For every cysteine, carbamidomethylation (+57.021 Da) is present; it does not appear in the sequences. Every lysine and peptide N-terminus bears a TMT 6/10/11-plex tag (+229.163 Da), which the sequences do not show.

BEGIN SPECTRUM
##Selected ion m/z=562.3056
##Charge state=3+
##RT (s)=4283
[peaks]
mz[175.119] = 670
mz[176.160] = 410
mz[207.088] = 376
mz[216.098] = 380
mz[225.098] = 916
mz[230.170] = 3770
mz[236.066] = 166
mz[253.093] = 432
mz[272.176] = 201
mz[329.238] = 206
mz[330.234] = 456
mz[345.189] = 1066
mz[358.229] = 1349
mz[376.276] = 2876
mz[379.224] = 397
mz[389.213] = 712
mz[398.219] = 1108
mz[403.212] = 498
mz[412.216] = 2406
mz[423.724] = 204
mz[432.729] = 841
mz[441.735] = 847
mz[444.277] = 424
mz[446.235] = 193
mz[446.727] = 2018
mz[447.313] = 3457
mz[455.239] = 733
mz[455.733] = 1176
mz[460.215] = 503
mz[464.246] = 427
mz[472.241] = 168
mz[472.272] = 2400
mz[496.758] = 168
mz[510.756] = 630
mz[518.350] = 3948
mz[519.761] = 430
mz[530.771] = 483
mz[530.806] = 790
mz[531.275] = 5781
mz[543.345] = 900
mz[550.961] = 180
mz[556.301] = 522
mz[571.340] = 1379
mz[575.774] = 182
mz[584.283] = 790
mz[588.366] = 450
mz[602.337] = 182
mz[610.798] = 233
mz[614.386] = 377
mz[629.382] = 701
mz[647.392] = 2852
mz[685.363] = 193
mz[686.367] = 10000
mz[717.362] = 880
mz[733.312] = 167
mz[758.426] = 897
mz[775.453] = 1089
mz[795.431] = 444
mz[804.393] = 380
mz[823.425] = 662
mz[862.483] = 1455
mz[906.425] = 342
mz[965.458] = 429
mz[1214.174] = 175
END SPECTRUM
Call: QNVDHSQEAAK (confident, 99%)
Molecular formula: C65[13C]8H119N19[15N]2O24
Calculated mass: 1683.8946 Da
Precursor error: +0.2 ppm
Explained intensity: 72%
Bonds covered: 10 of 10
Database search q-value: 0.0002
From protein: Sulfhydryl oxidase 1 (QSOX1, O00391)
Position in protein: 421-431
Observed mass: 1683.895 Da
Order not fixed by the main ion series: none
Peak annotations:
* 207.09 = internal-HS-H2O
* 216.10 = internal-SQ
* 225.10 = internal-HS
* 230.17 = intact tag
* 253.09 = internal-DH
* 330.23 = a1
* 358.23 = b1
* 376.28 = y1
* 379.22 = y5-H2O++
* 403.21 = b5-H2O++
* 412.22 = b5++
* 444.28 = a2
* 446.73 = b6-H2O++
* 447.31 = y2
* 455.73 = b6++
* 472.27 = b2
* 510.76 = b7-H2O++
* 518.35 = y3
* 519.76 = b7++
* 543.35 = a3
* 556.30 = parent-H2O+++
* 571.34 = b3
* 575.77 = b8-NH3++
* 584.28 = b8++
* 610.80 = b9-H2O++
* 629.38 = y4-H2O
* 647.39 = y4
* 686.37 = b4
* 758.43 = y5-NH3
* 775.45 = y5
* 795.43 = a5
* 823.43 = b5
* 862.48 = y6

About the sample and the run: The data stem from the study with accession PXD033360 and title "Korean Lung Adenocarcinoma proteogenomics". The biological material was derived from Homo sapiens. The sample: material: lung tissue; clinical group: never-smoker lung adenocarcinoma without EGFR or ALK alteration; extract: tryptic peptides, high-pH reversed-phase fraction, global proteome; fraction: 19. The peptides result from digestion with trypsin. MS2 spectra: HCD, acquired on Q Exactive.